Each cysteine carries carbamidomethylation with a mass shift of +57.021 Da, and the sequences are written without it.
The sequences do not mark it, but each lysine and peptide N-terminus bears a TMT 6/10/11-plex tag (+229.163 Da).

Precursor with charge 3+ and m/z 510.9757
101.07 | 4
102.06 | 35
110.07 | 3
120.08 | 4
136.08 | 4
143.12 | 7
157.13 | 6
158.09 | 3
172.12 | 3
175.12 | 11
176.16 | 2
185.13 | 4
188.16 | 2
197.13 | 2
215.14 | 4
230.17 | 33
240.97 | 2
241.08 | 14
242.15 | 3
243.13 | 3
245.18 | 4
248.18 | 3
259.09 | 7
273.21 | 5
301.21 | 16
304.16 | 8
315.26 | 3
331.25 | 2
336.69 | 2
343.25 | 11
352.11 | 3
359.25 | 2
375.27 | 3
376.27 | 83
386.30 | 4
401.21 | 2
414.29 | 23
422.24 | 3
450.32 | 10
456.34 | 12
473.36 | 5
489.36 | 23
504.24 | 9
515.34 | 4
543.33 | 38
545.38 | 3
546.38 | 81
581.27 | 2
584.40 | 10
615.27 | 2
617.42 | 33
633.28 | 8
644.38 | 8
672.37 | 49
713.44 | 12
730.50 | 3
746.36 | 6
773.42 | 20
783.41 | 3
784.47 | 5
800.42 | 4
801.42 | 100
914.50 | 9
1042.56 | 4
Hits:
#1 ALEEELAGLK, 99%
Modified residues: only the fixed ones; Chemical formula: C63[13C]8H121N13[15N]2O21; Calculated monoisotopic mass: 1529.9071 Da; Error: -1.2 ppm; From protein: Structural maintenance of chromosomes protein 2 (Smc2, Q8CG48); Protein's organism: Mus musculus; Measured neutral mass: 1529.905 Da; Stretches of unproven order: none
Peaks accounted for: 376.27 -> y1 | 489.36 -> y2 | 245.18 -> y2²⁺ | 546.38 -> y3 | 617.42 -> y4 | 730.50 -> y5 | 301.21 -> b1 | 414.29 -> b2 | 543.33 -> b3 | 672.37 -> b4 | 801.42 -> b5 | 914.50 -> b6 | 1042.56 -> b8 | 359.25 -> y1-NH3 | 783.41 -> b5-H2O | 273.21 -> a1 | 386.30 -> a2 | 515.34 -> a3 | 644.38 -> a4 | 773.42 -> a5 | 157.13 -> LA-CO internal | 185.13 -> LA internal | 215.14 -> LE-CO internal | 241.08 -> EE-H2O internal | 242.15 -> LAG internal | 243.13 -> LE internal | 259.09 -> EE internal | 102.06 -> imm E | 230.17 -> tag ion

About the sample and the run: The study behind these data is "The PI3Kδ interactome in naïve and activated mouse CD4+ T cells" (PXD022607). The specimen is from Mus musculus. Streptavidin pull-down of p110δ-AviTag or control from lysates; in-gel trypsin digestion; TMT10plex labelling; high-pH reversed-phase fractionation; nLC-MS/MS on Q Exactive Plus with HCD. Recorded for this sample: material: CD4+ T cell blasts; extract: streptavidin affinity purification; mixed: p110δ-AviTag vs control pull-down, unstimulated vs TCR-stimulated. The protease used was trypsin. Spectra from Q Exactive Plus, fragmentation method HCD.